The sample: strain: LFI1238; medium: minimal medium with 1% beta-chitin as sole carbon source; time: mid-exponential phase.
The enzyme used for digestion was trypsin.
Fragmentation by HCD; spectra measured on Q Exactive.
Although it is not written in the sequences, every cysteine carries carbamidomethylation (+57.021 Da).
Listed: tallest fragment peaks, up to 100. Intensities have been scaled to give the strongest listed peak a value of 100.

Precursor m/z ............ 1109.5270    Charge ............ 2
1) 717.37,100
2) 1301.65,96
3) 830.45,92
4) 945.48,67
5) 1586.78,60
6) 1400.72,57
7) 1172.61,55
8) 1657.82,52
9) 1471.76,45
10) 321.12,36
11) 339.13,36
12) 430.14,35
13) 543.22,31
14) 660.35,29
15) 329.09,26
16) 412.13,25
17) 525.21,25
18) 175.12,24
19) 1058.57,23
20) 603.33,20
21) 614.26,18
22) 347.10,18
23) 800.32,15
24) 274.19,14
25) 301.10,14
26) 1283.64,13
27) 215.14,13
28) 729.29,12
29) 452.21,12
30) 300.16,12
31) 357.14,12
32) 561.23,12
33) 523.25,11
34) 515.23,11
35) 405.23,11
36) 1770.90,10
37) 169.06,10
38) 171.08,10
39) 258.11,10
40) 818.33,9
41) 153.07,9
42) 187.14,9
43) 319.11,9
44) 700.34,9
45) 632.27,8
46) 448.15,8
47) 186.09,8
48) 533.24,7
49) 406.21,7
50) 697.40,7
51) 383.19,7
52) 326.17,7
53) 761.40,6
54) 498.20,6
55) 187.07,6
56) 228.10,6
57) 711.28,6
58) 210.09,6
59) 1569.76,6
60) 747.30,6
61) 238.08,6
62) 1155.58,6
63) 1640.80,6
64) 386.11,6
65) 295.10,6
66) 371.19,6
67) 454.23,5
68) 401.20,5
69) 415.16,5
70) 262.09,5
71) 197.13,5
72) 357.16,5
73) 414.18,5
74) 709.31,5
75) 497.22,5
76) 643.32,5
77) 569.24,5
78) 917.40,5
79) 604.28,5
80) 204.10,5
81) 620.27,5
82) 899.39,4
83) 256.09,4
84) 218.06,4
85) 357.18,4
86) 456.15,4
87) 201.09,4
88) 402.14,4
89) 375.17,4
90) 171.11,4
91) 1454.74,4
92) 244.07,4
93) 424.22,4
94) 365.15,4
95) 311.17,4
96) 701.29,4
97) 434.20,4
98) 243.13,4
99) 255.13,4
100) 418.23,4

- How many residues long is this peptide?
  It contains 21 residues.

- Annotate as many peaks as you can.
  y1 (175.12), y2 (274.19), y3 (405.23), y5 (603.33), y6 (660.35), y7 (717.37), y8 (830.45), y9 (945.48), y10 (1058.57), y11 (1172.61), y12 (1301.65), y13 (1400.72), y14 (1471.76), y15 (1586.78), y16 (1657.82), y17 (1770.90), b2 (187.07), b3 (347.10), b4 (448.15), b5 (561.23), b6 (632.27), b7 (747.30), b8 (818.33), b9 (917.40), y6-NH3 (643.32), y7-NH3 (700.34), y11-NH3 (1155.58), y12-H2O (1283.64), y14-NH3 (1454.74), y15-NH3 (1569.76), y16-NH3 (1640.80), b2-H2O (169.06), b3-H2O (329.09), b4-H2O (430.14), b5-H2O (543.22), b6-H2O (614.26), b7-H2O (729.29), b8-H2O (800.32), b9-H2O (899.39), a3 (319.11), a5 (533.24), a6 (604.28), internal AV (171.11), internal TL-CO (187.14), internal TL-H2O (197.13), internal TL (215.14), internal GC (218.06), internal CT-H2O (244.07), internal ADA (258.11), internal CT (262.09), internal LAD (300.16), internal CTL-H2O (357.16), internal ENI (357.18), internal LADA (371.19), internal CTL (375.17), internal TLAD (401.20)

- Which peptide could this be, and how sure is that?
  EGCTLADAVENIDIGGPTMVR
Confidence in the match: 99%

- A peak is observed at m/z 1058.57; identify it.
  Ion y10 is the peak at m/z 1058.57: the last 10 residues (IDIGGPTMVR), charge 1+.

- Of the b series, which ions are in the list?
  b2, b3, b4, b5, b6, b7, b8 and b9.

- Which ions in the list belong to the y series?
  y1, y2, y3, y5, y6, y7, y8, y9, y10, y11, y12, y13, y14, y15, y16 and y17.

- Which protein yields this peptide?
  Bifunctional purine biosynthesis protein PurH (purH, B6ENA8), residues 115 to 135.